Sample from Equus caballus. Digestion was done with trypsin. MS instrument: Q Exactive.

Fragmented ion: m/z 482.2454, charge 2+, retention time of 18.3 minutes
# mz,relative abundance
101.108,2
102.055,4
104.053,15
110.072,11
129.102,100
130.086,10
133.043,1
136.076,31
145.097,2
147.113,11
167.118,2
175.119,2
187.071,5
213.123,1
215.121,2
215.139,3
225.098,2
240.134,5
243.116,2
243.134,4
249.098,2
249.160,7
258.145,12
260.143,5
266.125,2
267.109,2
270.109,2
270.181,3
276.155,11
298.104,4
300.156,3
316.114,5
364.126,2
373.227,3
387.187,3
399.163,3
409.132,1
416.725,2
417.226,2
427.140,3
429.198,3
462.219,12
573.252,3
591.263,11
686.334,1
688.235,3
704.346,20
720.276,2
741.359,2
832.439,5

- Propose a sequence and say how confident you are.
  MKLEGEEK
Confidence: very high, 99%
Other possibilities: -

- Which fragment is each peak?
  101.108 [immonium K], 102.055 [immonium E], 104.053 [immonium M], 129.102 [y(1)-H2O], 130.086 [y(1)-NH3], 147.113 [y(1)], 243.116 [b(2)-NH3], 258.145 [y(2)-H2O], 260.143 [b(2)], 276.155 [y(2)], 298.104 [int(EGE-H2O)], 300.156 [int(LEG)], 316.114 [int(EGE)], 373.227 [b(3)], 387.187 [y(3)-H2O], 416.725 [y(7)++], 429.198 [int(LEGE)], 462.219 [y(4)], 573.252 [y(5)-H2O], 591.263 [y(5)], 686.334 [y(6)-H2O], 704.346 [y(6)], 832.439 [y(7)]

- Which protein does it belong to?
  Inter-alpha-trypsin inhibitor heavy chain H1 (ITIH1, A0A9L0S1S1), residues 578 to 585.

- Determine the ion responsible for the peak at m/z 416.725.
  The peak at m/z 416.725 is the ion y(7)++, which here means the last 7 residues (KLEGEEK), charge 2+.

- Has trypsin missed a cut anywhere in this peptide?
  Uncut after K2; total 1.